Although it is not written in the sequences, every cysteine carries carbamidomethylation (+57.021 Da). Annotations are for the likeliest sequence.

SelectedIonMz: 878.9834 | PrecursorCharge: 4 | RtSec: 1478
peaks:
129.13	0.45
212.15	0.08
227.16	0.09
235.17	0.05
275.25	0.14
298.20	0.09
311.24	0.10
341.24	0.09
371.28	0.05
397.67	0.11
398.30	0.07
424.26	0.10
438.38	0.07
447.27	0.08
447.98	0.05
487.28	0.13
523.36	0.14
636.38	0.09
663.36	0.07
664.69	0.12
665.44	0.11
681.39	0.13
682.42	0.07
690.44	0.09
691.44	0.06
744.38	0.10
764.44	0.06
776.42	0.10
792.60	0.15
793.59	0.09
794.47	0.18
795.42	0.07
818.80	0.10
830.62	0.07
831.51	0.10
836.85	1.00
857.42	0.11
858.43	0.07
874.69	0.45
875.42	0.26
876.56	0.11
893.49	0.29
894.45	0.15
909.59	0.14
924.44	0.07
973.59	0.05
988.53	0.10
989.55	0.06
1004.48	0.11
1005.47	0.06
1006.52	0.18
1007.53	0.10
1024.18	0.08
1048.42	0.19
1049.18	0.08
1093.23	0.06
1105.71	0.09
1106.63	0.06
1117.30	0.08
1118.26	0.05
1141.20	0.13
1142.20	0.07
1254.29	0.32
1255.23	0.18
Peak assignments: 275.25 y2 +KK, 487.28 y4 +PD, 744.38 y6 +EQ, 857.42 y7 +I, 1004.48 y8 +F, 792.60 y14(2+), 909.59 y16(2+) +PH, 973.59 y17(2+) +K, 1024.18 y18(2+) +T, 1105.71 y19(2+) +Y, 1141.20 y20(2+) +A, 1254.29 y22(2+) +PE, 836.85 y22(3+), 371.28 b3 +ELK, 681.39 b6 +PNV, 341.24 b6(2+), 794.47 b7 +L, 397.67 b7(2+), 893.49 b8 +V, 447.27 b8(2+), 1006.52 b9 +I, 1093.23 b20(2+), 129.13 y1-H2O, 663.36 b6-H2O, 776.42 b7-H2O, 875.42 b8-H2O, 988.53 b9-H2O, 1048.42 y28(3+) or b19-H2O(2+), 874.69 precursor-H2O(4+), 682.42 b6+i, 795.42 b7+i, 858.43 y7+i, 876.56 b8-H2O+i, 894.45 b8+i, 1005.47 y8+i, 1007.53 b9+i
Call: ELKPNVLVIPEAYTKPHPSAPNLFIEQPDKK [0.99]
Mass error: -1.0 ppm; Protein match: Integrator complex subunit 9 (IntS9, Q95TS5); Residues: 463-493; Stretches of unproven order: E1-K3, P4-V6, P10-E11, P16-H17, P18-A20, P21-L23, E26-Q27, P28-D29

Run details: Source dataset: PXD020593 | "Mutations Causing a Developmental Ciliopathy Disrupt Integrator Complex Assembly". Organisms in this study: Drosophila melanogaster and Homo sapiens. Digestion: trypsin. Analysis was carried out on Orbitrap Fusion. Low-resolution MS/MS; allow 0.5 m/z on fragment masses.